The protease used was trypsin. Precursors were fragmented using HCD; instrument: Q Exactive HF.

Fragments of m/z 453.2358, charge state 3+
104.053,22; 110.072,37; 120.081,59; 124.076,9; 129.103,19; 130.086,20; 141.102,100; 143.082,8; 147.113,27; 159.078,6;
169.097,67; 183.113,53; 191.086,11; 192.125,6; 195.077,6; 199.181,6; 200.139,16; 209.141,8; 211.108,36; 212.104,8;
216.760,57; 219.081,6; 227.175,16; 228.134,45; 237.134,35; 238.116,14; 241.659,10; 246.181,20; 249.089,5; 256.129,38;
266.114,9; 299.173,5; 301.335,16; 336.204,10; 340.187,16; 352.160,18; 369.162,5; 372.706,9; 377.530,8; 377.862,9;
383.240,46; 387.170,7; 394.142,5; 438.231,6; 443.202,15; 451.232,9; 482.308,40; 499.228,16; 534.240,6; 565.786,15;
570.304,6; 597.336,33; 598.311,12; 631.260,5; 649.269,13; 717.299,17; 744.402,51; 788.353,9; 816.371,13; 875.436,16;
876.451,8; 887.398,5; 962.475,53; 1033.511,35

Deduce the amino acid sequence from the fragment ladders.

Precursor m/z 453.2358 at 3+ works out to 1356.686 Da neutral mass.

y series, read from the C-terminus, starting from water plus a proton (19.018):
y1 147.113: +128.095 = K
y2 246.181: +99.068 = V
y3 383.240: +137.059 = H
y4 482.308: +99.068 = V
y5 597.336: +115.028 = D
y6 744.402: +147.066 = F
y7 875.436: +131.034 = M
y8 962.475: +87.039 = S
y9 1033.511: +71.036 = A
What remains between the final y ion and the whole peptide (MH+)? 324.18 = a gap of unknown composition

What the steps support is <324.18>ASMFDVHVK; they leave the rest open.

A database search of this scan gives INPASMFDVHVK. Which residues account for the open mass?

324.18 Da is INP, whose residues add up to 324.180.
Total: 1356.686 Da calculated, 1356.686 Da from the precursor.

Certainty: 99%
Fragment annotation:
ion	m/z
immonium M	104.053
immonium H	110.072
immonium F	120.081
y1-H2O	129.103
y1-NH3	130.086
PA-CO internal	141.102
y1	147.113
AS internal	159.078
PA internal	169.097
SM-CO internal	191.086
y3++	192.125
a2	200.139
VH-CO internal	209.141
b2-NH3	211.108
NP internal	212.104
SM internal	219.081
b2	228.134
VH internal	237.134
PAS-H2O internal	238.116
y4++	241.659
y2	246.181
PAS internal	256.129
y5++	299.173
VHV internal	336.204
DVH internal	352.160
y6++	372.706
y10+++	377.530
y10+++ isotope	377.862
y3	383.240
PASM internal	387.170
MFD internal	394.142
y7++	438.231
DVHV internal	451.232
y4	482.308
FDVH internal	499.228
PASMF internal	534.240
y10++	565.786
y5	597.336
PASMFD internal	649.269
y6	744.402
y7	875.436
y8	962.475
y9	1033.511